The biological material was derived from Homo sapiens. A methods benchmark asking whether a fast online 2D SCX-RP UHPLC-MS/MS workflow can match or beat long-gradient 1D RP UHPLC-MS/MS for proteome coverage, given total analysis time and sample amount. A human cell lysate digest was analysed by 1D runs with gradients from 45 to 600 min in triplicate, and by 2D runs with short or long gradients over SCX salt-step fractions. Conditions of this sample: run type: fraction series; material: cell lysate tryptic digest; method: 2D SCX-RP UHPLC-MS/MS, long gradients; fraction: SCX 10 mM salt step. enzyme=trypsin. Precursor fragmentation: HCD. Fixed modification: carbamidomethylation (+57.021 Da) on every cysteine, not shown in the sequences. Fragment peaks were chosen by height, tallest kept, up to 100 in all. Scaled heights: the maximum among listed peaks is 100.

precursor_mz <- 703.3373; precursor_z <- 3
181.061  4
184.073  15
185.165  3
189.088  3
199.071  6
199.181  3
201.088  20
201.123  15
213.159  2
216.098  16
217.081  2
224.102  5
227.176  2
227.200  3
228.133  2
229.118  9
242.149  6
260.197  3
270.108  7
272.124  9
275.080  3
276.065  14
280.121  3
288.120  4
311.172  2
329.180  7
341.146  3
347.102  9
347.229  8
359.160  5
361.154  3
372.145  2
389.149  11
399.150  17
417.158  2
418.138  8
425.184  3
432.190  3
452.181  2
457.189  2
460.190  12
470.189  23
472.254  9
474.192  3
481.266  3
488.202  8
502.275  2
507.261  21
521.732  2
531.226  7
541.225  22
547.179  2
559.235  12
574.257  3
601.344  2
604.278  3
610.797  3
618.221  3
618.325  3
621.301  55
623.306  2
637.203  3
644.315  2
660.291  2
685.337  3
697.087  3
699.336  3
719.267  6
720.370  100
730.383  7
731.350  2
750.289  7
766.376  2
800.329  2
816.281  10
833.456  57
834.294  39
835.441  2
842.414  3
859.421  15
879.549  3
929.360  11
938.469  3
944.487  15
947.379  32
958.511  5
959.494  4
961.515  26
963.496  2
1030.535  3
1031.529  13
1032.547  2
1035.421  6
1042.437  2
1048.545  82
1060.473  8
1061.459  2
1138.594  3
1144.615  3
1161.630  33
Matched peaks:
* 185.17 = LV-28 internal
* 189.09 = a2
* 199.07 = b2-18
* 199.18 = IL-28 internal
* 201.09 = AE internal
* 201.12 = LS internal
* 213.16 = LV internal
* 216.10 = SQ internal
* 217.08 = b2
* 227.18 = IL internal
* 229.12 = DI internal
* 242.15 = QL internal
* 260.20 = y2
* 270.11 = b3-18
* 272.12 = AEA internal
* 275.08 = NC internal
* 276.07 = CD internal
* 288.12 = b3
* 311.17 = LSQ-18 internal
* 329.18 = LSQ internal
* 347.10 = ACD internal
* 347.23 = y3
* 361.15 = CSL internal
* 389.15 = CDI internal
* 399.15 = b4-18
* 417.16 = b4
* 418.14 = AACD internal
* 460.19 = ACDI internal
* 470.19 = b5-18
* 472.25 = y8-18^2
* 481.27 = y8^2
* 488.20 = b5
* 507.26 = y4
* 541.23 = b6-18
* 559.24 = b6
* 604.28 = y5-17
* 621.30 = y5
* 719.27 = b7
* 720.37 = y6
* 766.38 = y13-18^2
* 816.28 = b8-18
* 833.46 = y7
* 834.29 = b8
* 929.36 = b9-18
* 944.49 = y8-17
* 947.38 = b9
* 961.52 = y8
* 1030.54 = y9-18
* 1031.53 = y9-17
* 1048.55 = y9
* 1060.47 = b10
* 1144.62 = y10-17
* 1161.63 = y10
Assignment: ESAEAACDILSQLVNCSLK
Reliability: secure
Modified residues: only the fixed ones
Chemical formula: C86H146N24O33S2
Theoretical neutral mass: 2106.9926 Da
Observed mass: 2106.990 Da